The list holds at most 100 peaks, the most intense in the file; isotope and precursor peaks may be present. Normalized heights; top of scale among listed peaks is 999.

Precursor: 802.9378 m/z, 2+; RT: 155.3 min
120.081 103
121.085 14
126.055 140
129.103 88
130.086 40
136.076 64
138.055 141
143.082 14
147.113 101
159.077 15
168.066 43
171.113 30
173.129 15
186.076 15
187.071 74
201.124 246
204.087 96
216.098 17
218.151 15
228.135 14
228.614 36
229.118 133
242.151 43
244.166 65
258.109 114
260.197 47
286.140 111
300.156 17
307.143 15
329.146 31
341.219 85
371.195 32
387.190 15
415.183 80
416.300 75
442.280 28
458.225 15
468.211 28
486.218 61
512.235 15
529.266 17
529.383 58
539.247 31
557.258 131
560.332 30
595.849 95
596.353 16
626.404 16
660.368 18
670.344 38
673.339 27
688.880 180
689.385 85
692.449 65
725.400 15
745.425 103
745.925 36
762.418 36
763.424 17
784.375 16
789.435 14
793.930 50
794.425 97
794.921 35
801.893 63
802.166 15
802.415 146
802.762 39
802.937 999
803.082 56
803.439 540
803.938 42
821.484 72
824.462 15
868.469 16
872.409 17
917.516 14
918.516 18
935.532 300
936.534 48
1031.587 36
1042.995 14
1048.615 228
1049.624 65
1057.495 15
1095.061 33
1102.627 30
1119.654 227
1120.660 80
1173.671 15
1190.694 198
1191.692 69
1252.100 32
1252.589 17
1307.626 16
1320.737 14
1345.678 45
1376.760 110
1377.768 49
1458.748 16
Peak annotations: [(129.103, "y1-H2O"), (130.086, "y1-NH3"), (136.076, "imm. Y"), (143.082, "int AA"), (147.113, "y1"), (159.077, "int GE-CO"), (171.113, "int LG"), (187.071, "int GE"), (201.124, "a2"), (228.135, "int LN"), (229.118, "b2"), (258.109, "int GEA"), (260.197, "y2"), (286.140, "b3"), (300.156, "int LGE"), (329.146, "int GEAA"), (371.195, "int LGEA"), (387.190, "a4"), (415.183, "b4"), (416.300, "y3"), (458.225, "a5"), (468.211, "b5-H2O"), (486.218, "b5"), (529.266, "a6"), (529.383, "y4"), (539.247, "b6-H2O"), (557.258, "b6"), (560.332, "y9++"), (595.849, "y10++"), (596.353, "y10++ isotope"), (660.368, "y11++"), (670.344, "b7"), (673.339, "b12++"), (688.880, "y12++"), (689.385, "y12++ isotope"), (692.449, "y5"), (745.425, "y13++"), (745.925, "y13++ isotope"), (784.375, "b8"), (793.930, "precursor-H2O++"), (794.425, "precursor-NH3++"), (794.921, "precursor-NH3++ isotope"), (802.937, "precursor++"), (803.439, "precursor++ isotope"), (803.938, "precursor++ 2nd isotope"), (821.484, "y6"), (917.516, "y7-H2O"), (918.516, "y7-NH3"), (935.532, "y7"), (936.534, "y7 isotope"), (1031.587, "y8-NH3"), (1048.615, "y8"), (1049.624, "y8 isotope"), (1102.627, "y9-NH3"), (1119.654, "y9"), (1120.660, "y9 isotope"), (1173.671, "y10-NH3"), (1190.694, "y10"), (1191.692, "y10 isotope"), (1345.678, "b12"), (1376.760, "y12"), (1377.768, "y12 isotope"), (1458.748, "b13")]
Best candidate: DLGEAALNEYLRIK, almost certain, 99%
PTMs: none
Chemical formula: C71H117N19O23
Monoisotopic mass: 1603.8570 Da
Mass error: +2.5 ppm
Organism: Mus musculus

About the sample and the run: The material is from Mus musculus. Conditions of this sample: material: primary hepatocytes; genotype: liver-specific Cluh knockout. Proteins were subjected to digestion with trypsin. Acquisition details: instrument Q Exactive, fragmentation HCD.